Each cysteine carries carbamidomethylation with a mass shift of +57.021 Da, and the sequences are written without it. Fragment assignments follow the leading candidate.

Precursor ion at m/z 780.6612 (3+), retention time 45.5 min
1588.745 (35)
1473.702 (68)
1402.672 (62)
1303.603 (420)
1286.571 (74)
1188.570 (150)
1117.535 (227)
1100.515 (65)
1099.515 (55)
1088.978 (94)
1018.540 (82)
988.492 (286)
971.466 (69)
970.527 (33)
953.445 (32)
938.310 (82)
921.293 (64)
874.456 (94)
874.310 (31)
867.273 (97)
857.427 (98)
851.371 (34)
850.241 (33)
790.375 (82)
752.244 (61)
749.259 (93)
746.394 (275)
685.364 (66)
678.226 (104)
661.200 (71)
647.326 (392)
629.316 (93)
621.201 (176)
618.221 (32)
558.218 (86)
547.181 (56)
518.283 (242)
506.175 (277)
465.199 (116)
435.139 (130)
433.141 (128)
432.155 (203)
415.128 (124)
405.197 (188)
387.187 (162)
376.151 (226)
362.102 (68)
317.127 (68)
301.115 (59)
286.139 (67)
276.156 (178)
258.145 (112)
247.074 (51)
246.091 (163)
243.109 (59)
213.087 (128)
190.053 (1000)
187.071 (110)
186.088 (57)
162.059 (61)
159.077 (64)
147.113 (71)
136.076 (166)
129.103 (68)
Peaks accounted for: 190.053 is b1+; 1303.603 is y11+; 647.326 is y5+; 988.492 is y8+; 506.175 is b4+; 746.394 is y6+; 518.283 is y4+; 1117.535 is y9+; 432.155 is int. MNAD; 405.197 is y3+; 276.156 is y2+; 621.201 is b5+; 246.091 is int. MN; 387.187 is y3-H2O+; 1188.570 is y10+; 435.139 is b3+; 433.141 is int. ADMD; 258.145 is y2-H2O+; 187.071 is int. AD; 857.427 is y7-NH3+; 867.273 is b7+; 874.456 is y7+; 629.316 is y5-H2O+; 938.310 is b8+; 1286.571 is y11-NH3+; 147.113 is y1+; 971.466 is y8-NH3+; 129.103 is y1-H2O+; 362.102 is int. DMD; 1473.702 is y13+; 317.127 is int. MNA; 286.139 is int. DAV; 1100.515 is y9-NH3+; 159.077 is int. AD-CO; 1402.672 is y12+; 752.244 is b6+; 162.059 is a1+; 301.115 is int. NAD; 243.109 is int. NQ; 186.088 is int. NA; 247.074 is int. DM; 1588.745 is y14+; 850.241 is b7-NH3+; 874.310 is b8-CH4SO+
Plausible peptides:
1) [Acetyl]-M[Oxidation]MNADMDAVDAENQVELEEK, very likely, 90%
2) [Acetyl]-MM[Oxidation]NADMDAVDAENQVELEEK, long shot, 10%
Formula: C93H150N24O40S3 | Theoretical neutral mass: 2338.9603 Da | Precursor error: +0.6 ppm | Protein match: Short coiled-coil protein (SCOC, Q9UIL1) | Position in protein: 78-97 | Order not fixed by the main ion series: M2-N3

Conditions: The material is from Homo sapiens. Proteins were subjected to digestion with trypsin. Precursors were fragmented using HCD.